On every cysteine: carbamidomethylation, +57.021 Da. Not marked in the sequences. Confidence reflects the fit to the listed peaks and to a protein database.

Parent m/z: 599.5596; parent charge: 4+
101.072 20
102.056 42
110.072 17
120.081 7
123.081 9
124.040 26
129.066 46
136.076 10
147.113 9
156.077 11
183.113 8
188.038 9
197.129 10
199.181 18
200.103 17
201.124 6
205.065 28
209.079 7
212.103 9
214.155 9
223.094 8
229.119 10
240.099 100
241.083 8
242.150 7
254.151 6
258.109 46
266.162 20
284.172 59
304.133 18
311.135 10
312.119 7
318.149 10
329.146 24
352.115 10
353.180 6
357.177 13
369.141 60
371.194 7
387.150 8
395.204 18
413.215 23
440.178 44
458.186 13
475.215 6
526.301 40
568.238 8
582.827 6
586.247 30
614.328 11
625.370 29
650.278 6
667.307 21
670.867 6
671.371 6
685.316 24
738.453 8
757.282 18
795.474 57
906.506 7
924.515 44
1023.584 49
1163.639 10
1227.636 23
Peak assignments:
147.11	y1
284.17	y2
413.22	y3
526.30	y4
625.37	y5
738.45	y6
795.47	y7
924.52	y8
1023.58	y9
1227.64	y11
614.33	y11^2+
670.87	y12^2+
258.11	b2
387.15	b3
458.19	b4
586.25	b5
685.32	b6
266.16	y2-H2O
395.20	y3-H2O
906.51	y8-H2O
1163.64	y11-CH4SO
240.10	b2-H2O
241.08	b2-NH3
369.14	b3-H2O
440.18	b4-H2O
568.24	b5-H2O
667.31	b6-H2O
102.06	a1
200.10	int(AQ)
201.12	int(VE-CO)
205.07	int(GM(ox))
214.16	int(QL-CO)
229.12	int(VE)
242.15	int(QL)
304.13	int(GM(ox)V)
311.14	int(QEA-H2O)
318.15	int(LGM(ox))
329.15	int(QEA)
353.18	int(EQL-H2O)
357.18	int(QVE)
371.19	int(EQL)
101.07	Q immonium
110.07	H immonium
671.37	y12^2+ iso1
Match: EQEAQVEQLLGM(ox)VEGLVLEHK
Conf.: almost certain
PTMs: oxidation on M12; Theoretical neutral mass: 2394.2101 Da; Explained intensity: 81%; Backbone bonds with an ion: 16 of 20; Protein: GTPase IMAP family member 1 (GIMAP1, Q8WWP7); Residues: 196-216; Organism: Homo sapiens; Measured neutral mass: 2394.209 Da

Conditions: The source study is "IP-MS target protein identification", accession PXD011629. The sample: material: SDS-PAGE gel band of immunoprecipitate; treatment: immunoprecipitation with monoclonal antibody; extract: antibody pull-down, in-gel digest. Cleaved with trypsin. Which fragmentation method? HCD.